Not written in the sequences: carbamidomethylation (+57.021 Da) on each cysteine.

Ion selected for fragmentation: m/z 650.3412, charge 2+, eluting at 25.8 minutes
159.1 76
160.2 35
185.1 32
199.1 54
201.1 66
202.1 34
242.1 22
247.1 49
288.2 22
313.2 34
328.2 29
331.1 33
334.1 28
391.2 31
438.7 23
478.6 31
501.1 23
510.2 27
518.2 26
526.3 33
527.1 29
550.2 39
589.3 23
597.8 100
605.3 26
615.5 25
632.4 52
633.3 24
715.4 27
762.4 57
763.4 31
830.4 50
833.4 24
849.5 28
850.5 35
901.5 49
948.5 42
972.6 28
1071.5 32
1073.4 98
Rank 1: LITAADTTAEQR(+10.01)
Est. probability: 99%
PTMs: a heavy SILAC label on R12; Elemental formula: C47[13C]6H92N12[15N]4O21; Theoretical neutral mass: 1298.6706 Da; Precursor mass error: -2.1 ppm; Intensity explained: 26%; Cleavages seen: 7 of 11; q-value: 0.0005
Ion assignments:
- 1073.4: y(10)
- 199.1: a(2)
- 830.4: y(7)
- 901.5: y(8)
- 313.2: y(2)
- 185.1: y(1)
- 328.2: b(3)
- 972.6: y(9)
- 715.4: y(6)

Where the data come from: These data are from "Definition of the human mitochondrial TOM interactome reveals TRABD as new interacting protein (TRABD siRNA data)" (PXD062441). The analysed material came from Homo sapiens. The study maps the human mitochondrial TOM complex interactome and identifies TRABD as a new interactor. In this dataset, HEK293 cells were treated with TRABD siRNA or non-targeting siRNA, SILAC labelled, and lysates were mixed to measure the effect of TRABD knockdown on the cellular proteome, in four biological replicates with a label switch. Conditions of this sample: strain: HEK293 Flp-In T-REx; material: whole cell lysate; medium: SILAC DMEM high glucose with 10% dialyzed FBS; time: 72 h after siRNA transfection; silac mix: TRABD siRNA versus non-targeting siRNA. Protein digestion was performed with trypsin. The measurements used Orbitrap Ascend as the mass spectrometer and HCD for fragmentation. Fragment masses are of low resolution, good to about 0.5 m/z.